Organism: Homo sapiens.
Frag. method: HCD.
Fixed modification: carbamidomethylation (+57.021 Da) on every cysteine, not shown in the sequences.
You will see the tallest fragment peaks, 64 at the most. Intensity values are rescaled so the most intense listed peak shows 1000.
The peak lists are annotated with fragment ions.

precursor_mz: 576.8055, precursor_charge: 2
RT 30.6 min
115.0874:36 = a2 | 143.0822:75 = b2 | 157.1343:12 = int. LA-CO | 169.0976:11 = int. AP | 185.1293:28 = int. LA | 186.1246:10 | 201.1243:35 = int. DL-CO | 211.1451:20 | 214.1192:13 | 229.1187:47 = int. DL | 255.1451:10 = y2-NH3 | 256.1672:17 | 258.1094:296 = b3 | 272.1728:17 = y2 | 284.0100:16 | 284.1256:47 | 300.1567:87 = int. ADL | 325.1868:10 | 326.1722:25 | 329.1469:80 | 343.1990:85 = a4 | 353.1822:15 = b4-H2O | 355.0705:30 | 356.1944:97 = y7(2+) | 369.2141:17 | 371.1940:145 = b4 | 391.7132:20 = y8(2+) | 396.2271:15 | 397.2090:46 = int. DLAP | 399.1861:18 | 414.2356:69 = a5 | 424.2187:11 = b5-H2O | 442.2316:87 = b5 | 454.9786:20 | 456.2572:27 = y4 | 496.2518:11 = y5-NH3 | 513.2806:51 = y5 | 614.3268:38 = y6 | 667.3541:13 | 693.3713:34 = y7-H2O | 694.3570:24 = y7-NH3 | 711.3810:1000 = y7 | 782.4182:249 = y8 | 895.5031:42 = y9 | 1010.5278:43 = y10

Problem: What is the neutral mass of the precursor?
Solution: It is 1151.596 Da, since (m/z − 1.00728) × 2 gives that value.

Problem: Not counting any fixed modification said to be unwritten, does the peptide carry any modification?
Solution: No modifications to list.

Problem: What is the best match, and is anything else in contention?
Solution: AADLAPTGPSPR, near certain, 99%